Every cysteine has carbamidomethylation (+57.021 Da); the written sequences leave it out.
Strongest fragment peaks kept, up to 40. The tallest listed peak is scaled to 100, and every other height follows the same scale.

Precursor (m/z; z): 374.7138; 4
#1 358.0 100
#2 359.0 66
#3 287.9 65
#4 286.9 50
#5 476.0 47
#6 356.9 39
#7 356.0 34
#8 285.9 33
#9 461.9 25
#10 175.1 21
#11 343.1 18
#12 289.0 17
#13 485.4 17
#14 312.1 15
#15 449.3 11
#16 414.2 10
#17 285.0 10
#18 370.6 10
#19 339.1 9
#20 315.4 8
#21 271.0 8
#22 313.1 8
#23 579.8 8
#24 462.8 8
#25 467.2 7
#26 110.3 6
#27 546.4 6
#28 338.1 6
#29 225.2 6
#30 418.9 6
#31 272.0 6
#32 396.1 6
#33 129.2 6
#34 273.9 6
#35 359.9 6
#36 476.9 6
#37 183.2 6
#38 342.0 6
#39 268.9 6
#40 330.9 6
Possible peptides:
- RADAIGRPLPHHR	firm, 99%
PTMs: none
Theoretical neutral mass: 1494.8280 Da
Bonds covered: 7 of 12
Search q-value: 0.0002
Protein: AMP-binding protein (KEC54_21200, A0AAX3WDW5)
Location: 837-849
Taxon: Methylorubrum extorquens
Stretches of unproven order: R1-D3, G6-L9
Identified fragments:
mz,ion
129.2,a_1
175.1,y_1
225.2,y_3 2+
312.1,y_2
343.1,b_3
414.2,b_4
449.3,y_3
476.0,b_9 2+
485.4,y_8 2+
546.4,y_4

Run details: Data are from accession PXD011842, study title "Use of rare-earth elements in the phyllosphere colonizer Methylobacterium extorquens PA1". The sample is from Methylorubrum extorquens PA1. Digested with trypsin. Precursors were fragmented using HCD; instrument: Orbitrap Fusion. The fragment scans are low resolution (about ±0.5 m/z).